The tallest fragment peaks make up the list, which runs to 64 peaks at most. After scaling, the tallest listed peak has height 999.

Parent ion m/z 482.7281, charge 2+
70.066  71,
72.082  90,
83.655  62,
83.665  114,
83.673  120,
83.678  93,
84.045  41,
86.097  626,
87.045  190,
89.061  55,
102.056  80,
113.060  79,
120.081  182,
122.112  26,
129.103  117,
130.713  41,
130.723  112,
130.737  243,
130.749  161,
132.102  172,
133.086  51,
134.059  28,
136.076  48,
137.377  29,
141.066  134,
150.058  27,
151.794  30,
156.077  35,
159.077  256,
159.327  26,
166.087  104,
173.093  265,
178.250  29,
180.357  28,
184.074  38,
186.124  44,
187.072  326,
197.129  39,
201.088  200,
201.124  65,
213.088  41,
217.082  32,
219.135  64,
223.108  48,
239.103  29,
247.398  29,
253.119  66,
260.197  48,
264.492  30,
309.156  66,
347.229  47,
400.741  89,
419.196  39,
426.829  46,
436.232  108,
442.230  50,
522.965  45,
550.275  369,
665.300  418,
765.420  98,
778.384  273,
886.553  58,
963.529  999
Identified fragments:
84.045: Imm-E-H2O
86.097: Imm-L/I
102.056: Imm-E
120.081: Imm-F
159.077: a2
166.087: y1
187.072: b2
223.108: y2
436.232: y4
550.275: y5
665.300: y6
778.384: y7
Call: GELDNGRGF (confidence 0.99)
Mods: none; Formula: C40H61N13O15; Monoisotopic mass: 963.4410 Da; Precursor mass error: +0.7 ppm; Explained intensity: 37%; Bond coverage: 6 of 8; Precursor neutral mass: 963.442 Da

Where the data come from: The analysed material came from Homo sapiens. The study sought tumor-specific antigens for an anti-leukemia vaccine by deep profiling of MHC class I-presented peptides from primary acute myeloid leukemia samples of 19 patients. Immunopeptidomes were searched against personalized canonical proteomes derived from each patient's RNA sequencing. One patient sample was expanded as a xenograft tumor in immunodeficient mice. Recorded for this sample: material: xenograft tumor from NSG mouse; clinical group: acute myeloid leukemia; extract: MHC class I peptides. Sample preparation did not include digestion with a protease. Instrument used: Q Exactive HF.